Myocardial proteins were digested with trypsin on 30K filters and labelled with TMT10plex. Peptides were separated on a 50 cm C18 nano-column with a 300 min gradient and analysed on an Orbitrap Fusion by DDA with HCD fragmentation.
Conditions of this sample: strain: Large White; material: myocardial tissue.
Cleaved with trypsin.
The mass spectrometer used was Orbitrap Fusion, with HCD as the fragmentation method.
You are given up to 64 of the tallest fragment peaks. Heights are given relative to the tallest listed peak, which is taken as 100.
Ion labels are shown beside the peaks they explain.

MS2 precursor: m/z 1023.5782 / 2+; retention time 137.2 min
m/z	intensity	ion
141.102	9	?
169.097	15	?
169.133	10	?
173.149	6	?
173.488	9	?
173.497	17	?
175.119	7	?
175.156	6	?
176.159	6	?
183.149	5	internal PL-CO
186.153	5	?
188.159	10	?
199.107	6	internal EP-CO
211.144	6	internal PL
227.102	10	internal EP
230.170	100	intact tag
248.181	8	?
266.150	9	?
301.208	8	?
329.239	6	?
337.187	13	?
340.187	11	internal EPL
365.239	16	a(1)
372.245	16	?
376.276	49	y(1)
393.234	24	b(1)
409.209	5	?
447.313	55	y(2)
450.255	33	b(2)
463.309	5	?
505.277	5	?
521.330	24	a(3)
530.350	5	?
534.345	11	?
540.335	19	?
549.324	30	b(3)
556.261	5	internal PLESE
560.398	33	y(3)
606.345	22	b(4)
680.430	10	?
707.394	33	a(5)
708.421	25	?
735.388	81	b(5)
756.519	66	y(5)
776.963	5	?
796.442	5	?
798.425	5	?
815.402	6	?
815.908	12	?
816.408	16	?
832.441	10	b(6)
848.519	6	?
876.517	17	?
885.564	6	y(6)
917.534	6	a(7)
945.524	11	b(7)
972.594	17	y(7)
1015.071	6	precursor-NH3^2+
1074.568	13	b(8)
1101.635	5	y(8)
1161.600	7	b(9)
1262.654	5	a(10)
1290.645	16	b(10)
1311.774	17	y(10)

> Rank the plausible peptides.
(+229.16)-YGVGEPLESEPVIAK(+229.16)
Posterior probability: 99%
Competing matches: n/a

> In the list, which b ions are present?
b1, b2, b3, b4, b5, b6, b7, b8, b9 and b10.